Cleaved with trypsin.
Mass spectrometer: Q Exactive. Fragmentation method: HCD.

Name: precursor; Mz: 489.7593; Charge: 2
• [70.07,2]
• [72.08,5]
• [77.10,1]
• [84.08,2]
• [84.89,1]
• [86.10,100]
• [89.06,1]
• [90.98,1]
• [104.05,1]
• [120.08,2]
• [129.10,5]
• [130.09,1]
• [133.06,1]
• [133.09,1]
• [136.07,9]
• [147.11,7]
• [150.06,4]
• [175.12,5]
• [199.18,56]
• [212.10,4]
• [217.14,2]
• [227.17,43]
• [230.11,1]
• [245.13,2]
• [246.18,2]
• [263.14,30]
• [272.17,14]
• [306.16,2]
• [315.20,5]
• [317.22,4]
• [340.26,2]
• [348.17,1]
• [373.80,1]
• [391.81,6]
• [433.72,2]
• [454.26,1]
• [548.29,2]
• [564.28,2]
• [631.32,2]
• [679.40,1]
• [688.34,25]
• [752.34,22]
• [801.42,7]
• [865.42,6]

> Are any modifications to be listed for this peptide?
Yes, this peptide has oxidation on M4.

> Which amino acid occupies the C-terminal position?
The residue is arginine (R).

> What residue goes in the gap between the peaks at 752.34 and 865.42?
The gap comes to 113.08. The residue that fits is leucine or isoleucine (L/I), residue mass 113.08.

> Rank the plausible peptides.
1) ILGM[+15.9949]LEMR (confidence 0.95)

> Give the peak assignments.
86.10 immonium L/I; 104.05 immonium M; 175.12 y1+; 199.18 a2+; 227.17 b2+; 306.16 y2+; 348.17 y5++; 548.29 y4+; 631.32 y5-CH4SO+; 688.34 y6-CH4SO+; 752.34 y6+; 801.42 y7-CH4SO+; 865.42 y7+

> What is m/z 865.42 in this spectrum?
The annotation at m/z 865.42 is y7+, which stands for the last 7 residues (LGMLEMR), charge 1+.